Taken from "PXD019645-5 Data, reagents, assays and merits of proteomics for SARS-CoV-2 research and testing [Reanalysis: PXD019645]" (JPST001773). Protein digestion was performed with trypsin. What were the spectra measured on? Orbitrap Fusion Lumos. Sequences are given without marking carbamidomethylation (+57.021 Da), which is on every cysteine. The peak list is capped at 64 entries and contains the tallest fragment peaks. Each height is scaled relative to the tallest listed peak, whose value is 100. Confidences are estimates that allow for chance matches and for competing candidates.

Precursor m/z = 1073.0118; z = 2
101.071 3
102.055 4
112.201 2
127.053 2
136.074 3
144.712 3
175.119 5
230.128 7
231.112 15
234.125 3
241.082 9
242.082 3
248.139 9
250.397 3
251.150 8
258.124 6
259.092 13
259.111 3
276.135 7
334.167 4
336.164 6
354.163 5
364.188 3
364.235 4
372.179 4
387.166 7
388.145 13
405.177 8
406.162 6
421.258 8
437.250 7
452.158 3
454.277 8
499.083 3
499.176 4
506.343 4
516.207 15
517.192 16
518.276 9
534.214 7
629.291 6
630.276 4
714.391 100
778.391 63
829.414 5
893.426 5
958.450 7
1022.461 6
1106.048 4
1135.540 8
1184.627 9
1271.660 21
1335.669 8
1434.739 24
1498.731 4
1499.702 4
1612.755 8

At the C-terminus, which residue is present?
R = arginine.

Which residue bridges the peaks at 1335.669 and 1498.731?
Observed 163.062, residue mass 163.063, matched to tyrosine (Y).

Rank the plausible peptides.
QFEELYSLLEDPYPM[+15.9949]VR
Posterior probability: 0.99
Also possible: none found

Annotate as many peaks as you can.
175.119 [y(1)+] | 518.276 [y(4)+] | 778.391 [y(6)+] | 893.426 [y(7)+] | 1022.461 [y(8)+] | 1135.540 [y(9)+] | 1335.669 [y(11)+] | 1498.731 [y(12)+] | 276.135 [b(2)+] | 405.177 [b(3)+] | 534.214 [b(4)+] | 454.277 [y(4)-CH4SO+] | 714.391 [y(6)-CH4SO+] | 1184.627 [y(10)-CH4SO+] | 1271.660 [y(11)-CH4SO+] | 258.124 [b(2)-H2O+] | 259.111 [b(2)-NH3+] | 387.166 [b(3)-H2O+] | 388.145 [b(3)-NH3+] | 516.207 [b(4)-H2O+] | 517.192 [b(4)-NH3+] | 629.291 [b(5)-H2O+] | 630.276 [b(5)-NH3+] | 101.071 [a(1)+] | 248.139 [a(2)+] | 241.082 [internal-EE-H2O] | 259.092 [internal-EE] | 354.163 [internal-EEL-H2O] | 364.188 [internal-LYS] | 372.179 [internal-EEL] | 406.162 [internal-FEE] | 102.055 [immonium E] | 136.074 [immonium Y]

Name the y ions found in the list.
y1, y4, y6, y7, y8, y9, y11 and y12.